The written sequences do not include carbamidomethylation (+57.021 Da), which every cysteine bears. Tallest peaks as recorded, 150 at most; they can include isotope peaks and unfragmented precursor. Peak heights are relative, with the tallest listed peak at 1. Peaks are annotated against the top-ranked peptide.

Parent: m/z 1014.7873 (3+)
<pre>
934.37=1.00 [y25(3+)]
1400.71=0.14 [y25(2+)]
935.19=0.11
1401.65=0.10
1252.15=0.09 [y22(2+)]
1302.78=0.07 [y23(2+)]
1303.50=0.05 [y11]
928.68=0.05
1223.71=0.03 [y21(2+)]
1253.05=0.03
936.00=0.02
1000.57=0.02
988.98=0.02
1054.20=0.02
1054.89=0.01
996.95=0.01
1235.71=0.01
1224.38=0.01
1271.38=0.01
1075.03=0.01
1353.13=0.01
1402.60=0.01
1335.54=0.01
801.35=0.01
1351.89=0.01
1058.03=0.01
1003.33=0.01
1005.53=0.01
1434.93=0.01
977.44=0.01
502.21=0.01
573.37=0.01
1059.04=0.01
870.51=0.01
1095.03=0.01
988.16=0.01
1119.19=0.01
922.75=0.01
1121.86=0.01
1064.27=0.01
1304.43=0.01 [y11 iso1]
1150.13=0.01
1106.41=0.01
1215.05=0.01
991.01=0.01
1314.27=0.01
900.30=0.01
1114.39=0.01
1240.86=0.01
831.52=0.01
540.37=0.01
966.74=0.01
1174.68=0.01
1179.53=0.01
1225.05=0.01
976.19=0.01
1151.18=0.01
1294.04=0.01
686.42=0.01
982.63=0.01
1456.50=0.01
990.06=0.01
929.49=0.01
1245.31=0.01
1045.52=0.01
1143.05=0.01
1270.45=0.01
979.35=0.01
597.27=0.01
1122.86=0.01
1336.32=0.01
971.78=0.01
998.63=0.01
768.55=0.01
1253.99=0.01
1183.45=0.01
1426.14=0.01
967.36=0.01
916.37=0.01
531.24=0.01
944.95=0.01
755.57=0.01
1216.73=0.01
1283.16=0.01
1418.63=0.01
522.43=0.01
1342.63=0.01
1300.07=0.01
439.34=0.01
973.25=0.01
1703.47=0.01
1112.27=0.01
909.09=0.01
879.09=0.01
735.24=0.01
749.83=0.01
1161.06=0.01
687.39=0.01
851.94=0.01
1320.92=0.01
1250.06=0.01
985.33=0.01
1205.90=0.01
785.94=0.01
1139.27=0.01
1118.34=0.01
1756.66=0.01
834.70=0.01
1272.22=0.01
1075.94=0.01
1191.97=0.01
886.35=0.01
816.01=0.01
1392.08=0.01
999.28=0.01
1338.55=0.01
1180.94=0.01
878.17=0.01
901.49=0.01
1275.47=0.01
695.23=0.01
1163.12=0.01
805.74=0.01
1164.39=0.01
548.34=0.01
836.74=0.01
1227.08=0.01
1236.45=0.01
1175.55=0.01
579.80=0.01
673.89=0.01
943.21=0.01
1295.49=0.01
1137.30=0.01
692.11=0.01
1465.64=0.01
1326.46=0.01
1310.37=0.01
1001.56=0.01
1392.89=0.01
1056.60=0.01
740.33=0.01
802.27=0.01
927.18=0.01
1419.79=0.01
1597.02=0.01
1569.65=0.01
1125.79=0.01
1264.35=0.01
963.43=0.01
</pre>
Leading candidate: IEPVTGPIESGYHEDDEEEDDLAQAQR (prob. 90%)
Modified residues: none; Error: +0.9 ppm; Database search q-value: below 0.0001; Residues whose order the peaks leave open: I1-E2, P3-V4, P7-D16, E17-R27

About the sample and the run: The sample was taken from Eubacterium limosum. Recorded for this sample: strain: ATCC 8486; genome: CP019962.1; material: cells; treatment: gamma-butyrobetaine as growth substrate; dose: 50 mM; medium: defined anaerobic low salt medium. Digestion was done with trypsin. The mass spectrometer used for acquisition was Orbitrap Fusion. The fragment scans are low resolution (about ±0.5 m/z).